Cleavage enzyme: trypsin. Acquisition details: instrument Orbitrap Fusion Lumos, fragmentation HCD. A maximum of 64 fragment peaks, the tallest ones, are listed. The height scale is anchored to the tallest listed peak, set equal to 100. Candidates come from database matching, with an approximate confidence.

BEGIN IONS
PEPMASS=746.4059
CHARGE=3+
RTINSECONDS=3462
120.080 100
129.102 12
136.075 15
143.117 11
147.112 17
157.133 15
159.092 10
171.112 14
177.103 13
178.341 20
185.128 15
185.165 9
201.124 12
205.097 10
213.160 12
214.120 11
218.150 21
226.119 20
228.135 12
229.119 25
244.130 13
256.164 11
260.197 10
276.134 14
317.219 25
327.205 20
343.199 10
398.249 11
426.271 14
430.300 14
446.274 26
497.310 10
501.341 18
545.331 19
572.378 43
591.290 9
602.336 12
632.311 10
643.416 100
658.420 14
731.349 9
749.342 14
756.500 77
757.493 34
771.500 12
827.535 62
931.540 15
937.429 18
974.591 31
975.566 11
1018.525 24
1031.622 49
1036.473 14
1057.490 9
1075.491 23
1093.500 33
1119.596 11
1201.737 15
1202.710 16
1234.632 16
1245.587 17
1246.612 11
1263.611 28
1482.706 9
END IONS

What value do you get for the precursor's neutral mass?
Neutral mass = 3 × (m/z − 1.00728) = 2236.196 Da.

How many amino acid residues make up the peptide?
The peptide has 24 residues.

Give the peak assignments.
Imm-F	120.080
y7	643.416
y8	756.500
y9	827.535
y11	1031.622
y6	572.378
b12	1093.500
y10	974.591
b14	1263.611
b2	229.119
y3	317.219
b12-H2O	1075.491
y2	218.150
GVGL internal	327.205
y5	501.341
y1	147.112
b14-H2O	1245.587
AI-CO internal	157.133
y13	1201.737
AI internal	185.128
b8	749.342
y4	430.300
GFA internal	276.134
b11	1036.473
GL internal	171.112
FG-CO internal	177.103
GLG internal	228.135
y1-H2O	129.102
a2	201.124
LV internal	213.160
AIA internal	256.164
GL-CO internal	143.117
GVG internal	214.120
FG internal	205.097
b8-H2O	731.349
LV-CO internal	185.165

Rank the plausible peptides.
LDAGSFGTMGVGLGFAIAAALVAK - 99%

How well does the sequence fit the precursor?
Calculation gives m/z 746.4048, hence an error of +1.5 ppm.

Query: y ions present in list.
y1, y2, y3, y4, y5, y6, y7, y8, y9, y10, y11 and y13.